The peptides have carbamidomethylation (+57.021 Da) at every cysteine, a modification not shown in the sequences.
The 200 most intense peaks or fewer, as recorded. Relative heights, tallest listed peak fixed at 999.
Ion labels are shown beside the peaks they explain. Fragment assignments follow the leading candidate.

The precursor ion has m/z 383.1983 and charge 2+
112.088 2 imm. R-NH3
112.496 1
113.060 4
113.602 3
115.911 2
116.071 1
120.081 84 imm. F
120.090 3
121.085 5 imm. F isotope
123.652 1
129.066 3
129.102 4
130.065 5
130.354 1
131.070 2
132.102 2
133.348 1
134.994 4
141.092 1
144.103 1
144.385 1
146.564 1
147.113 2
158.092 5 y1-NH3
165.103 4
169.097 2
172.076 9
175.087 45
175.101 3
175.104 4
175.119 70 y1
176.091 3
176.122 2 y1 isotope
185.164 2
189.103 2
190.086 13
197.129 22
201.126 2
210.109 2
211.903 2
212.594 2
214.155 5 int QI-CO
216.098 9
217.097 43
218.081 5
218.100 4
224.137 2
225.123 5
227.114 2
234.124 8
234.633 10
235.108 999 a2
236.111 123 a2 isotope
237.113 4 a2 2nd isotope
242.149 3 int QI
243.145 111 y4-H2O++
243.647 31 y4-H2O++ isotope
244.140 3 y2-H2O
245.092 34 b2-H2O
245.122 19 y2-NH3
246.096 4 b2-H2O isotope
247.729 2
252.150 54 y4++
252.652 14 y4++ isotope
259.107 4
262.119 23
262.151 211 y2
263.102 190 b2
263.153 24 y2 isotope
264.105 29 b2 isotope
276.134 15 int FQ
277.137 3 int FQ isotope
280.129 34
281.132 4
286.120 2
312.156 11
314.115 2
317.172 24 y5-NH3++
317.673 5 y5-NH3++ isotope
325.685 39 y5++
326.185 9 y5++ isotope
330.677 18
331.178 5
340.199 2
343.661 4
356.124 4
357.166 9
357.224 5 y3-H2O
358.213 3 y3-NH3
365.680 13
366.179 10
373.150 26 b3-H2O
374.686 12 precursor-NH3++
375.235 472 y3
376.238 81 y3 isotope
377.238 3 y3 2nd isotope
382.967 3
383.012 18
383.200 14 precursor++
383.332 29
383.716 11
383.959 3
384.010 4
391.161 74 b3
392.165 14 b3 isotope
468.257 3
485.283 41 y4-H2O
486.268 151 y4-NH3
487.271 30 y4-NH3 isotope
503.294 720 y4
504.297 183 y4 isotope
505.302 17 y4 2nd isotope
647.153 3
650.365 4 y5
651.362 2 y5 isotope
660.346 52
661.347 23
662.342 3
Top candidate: N[+0.9840]FQISR (0.99)
Calculated monoisotopic mass: 764.3817 Da
Precursor error: +0.4 ppm
Matched intensity: 88%
Cleavages seen: 5 of 5
Protein match: Uncharacterized protein C19orf44 (C19orf44, Q9H6X5)
Protein positions: 33-38
Taxon: Homo sapiens
Precursor neutral mass: 764.382 Da

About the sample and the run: Sample: Homo sapiens. Enzyme used for proteolysis: trypsin. Fragmentation: HCD.